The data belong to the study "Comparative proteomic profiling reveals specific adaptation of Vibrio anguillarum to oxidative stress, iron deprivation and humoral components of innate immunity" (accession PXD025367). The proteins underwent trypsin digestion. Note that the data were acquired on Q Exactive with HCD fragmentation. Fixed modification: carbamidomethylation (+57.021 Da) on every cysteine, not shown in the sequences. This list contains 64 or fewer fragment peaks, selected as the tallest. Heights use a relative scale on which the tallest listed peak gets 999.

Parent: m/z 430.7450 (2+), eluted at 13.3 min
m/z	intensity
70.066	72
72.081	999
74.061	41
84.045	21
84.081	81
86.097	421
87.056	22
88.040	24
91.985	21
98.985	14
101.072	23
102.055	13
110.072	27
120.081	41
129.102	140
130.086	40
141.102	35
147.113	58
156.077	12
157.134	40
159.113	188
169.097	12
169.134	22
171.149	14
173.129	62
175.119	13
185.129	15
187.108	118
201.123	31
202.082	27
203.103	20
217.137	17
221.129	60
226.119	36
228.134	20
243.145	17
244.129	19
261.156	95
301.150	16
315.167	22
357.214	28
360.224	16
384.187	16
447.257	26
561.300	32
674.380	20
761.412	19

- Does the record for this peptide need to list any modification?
  No, none.

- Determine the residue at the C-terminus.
  Lysine, symbol K.

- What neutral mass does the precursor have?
  Multiplying (m/z − 1.00728) by 2 gives a neutral mass of 859.475 Da.

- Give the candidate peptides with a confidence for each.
  VSLNSVNK 99%

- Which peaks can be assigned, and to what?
  147.113: y1 | 261.156: y2 | 360.224: y3 | 447.257: y4 | 561.300: y5 | 674.380: y6 | 761.412: y7 | 187.108: b2 | 129.102: y1-H2O | 130.086: y1-NH3 | 243.145: y2-H2O | 244.129: y2-NH3 | 169.097: b2-H2O | 159.113: a2 | 173.129: internal SL-CO | 201.123: internal SL | 202.082: internal NS | 228.134: internal LN | 301.150: internal NSV | 315.167: internal SLN | 72.081: Imm-V | 84.081: Imm-K-NH3 | 86.097: Imm-L/I | 87.056: Imm-N

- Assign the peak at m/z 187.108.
  You are looking at b2 at m/z 187.108, which corresponds to the first 2 residues (VS), charge 1+.

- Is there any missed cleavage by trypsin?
  No, none.

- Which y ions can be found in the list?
  y1, y2, y3, y4, y5, y6 and y7.

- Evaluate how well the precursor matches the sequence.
  Using the theoretical m/z of 430.7454, one obtains an error of -1.0 ppm.